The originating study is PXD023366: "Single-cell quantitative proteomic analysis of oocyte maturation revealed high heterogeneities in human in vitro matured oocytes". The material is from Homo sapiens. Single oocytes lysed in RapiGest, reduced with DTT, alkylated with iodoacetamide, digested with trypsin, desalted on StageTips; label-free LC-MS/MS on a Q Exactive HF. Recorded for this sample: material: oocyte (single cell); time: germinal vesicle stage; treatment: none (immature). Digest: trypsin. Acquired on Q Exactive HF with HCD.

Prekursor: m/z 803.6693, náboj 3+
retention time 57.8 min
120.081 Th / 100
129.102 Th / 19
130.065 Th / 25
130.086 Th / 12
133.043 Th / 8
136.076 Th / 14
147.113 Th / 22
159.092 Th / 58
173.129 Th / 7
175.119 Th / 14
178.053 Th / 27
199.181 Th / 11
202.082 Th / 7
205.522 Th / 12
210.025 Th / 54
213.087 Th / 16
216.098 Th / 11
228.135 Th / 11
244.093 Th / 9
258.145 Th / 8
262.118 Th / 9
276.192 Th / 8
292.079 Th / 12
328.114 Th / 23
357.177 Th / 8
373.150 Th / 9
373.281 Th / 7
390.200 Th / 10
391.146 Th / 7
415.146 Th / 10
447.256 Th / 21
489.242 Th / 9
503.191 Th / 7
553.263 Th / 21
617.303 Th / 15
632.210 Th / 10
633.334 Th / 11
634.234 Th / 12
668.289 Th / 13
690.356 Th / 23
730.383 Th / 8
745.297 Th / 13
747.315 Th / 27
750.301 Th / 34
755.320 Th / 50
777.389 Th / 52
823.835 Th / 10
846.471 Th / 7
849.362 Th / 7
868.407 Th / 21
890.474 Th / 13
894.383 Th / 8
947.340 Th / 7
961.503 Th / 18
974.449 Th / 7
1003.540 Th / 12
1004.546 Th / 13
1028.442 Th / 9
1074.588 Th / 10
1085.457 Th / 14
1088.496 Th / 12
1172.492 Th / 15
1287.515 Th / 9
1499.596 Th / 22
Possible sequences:
* M(ox)C(cam)VENIFPDDSGC(cam)ISDYNEK (confidence 0.70)
* MC(cam)VENIFP(ox)DDSGC(cam)ISDYNEK (confidence 0.15)
Too few site-determining ions to place the modification firmly.
Protein: NACHT, LRR and PYD domains-containing protein 9 (NLRP9, Q7RTR0)
Organism: Homo sapiens
Matched peaks for the first candidate: 120.081 = imm. F | 755.320 = y6 | 750.301 = y13++ | 328.114 = internal-PDD | 147.113 = y1 | 1499.596 = y13 | 553.263 = y4 | 868.407 = y7 | 129.102 = y1-H2O | 1172.492 = y10 | 136.076 = imm. Y | 1085.457 = y9 | 668.289 = y5 | 745.297 = b6-H2O | 130.086 = y1-NH3 | 415.146 = internal-PDDS | 823.835 = y14++ | 390.200 = y3 | 1028.442 = y8 | 1287.515 = y11 | 258.145 = y2-H2O | 133.043 = imm. C(cam) | 357.177 = internal-ENI | 503.191 = internal-C(cam)VEN